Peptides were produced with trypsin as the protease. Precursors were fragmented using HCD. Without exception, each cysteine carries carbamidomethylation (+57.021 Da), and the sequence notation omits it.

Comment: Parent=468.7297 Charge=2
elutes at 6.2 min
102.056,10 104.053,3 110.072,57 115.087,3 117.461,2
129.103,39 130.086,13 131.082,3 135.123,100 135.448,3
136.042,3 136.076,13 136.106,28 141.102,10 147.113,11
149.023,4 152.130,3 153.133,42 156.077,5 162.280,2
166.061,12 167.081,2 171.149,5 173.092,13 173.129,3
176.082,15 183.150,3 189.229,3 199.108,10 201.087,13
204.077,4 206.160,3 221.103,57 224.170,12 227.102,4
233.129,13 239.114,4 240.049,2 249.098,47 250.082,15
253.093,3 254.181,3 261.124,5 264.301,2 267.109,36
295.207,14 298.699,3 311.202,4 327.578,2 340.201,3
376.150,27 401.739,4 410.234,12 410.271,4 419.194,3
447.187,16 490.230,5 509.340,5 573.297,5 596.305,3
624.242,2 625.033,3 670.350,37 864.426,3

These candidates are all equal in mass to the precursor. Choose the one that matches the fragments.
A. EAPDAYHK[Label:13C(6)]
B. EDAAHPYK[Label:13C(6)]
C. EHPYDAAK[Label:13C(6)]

C
Counting the matched b and y ions gives 2 for A, 1 for B and 7 for C.

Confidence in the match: 0.99
Peak identities: y1 = 153.133; y2 = 224.170; y3 = 295.207; y4 = 410.234; y5 = 573.297; y6 = 670.350; b2 = 267.109; y1-H2O = 135.123; y1-NH3 = 136.106; y2-H2O = 206.160; b2-H2O = 249.098; b5-H2O = 624.242; a1 = 102.056; a2 = 239.114; int PY-CO = 233.129; int PY = 261.124; int PYD = 376.150; int PYDA = 447.187; immonium H = 110.072; immonium Y = 136.076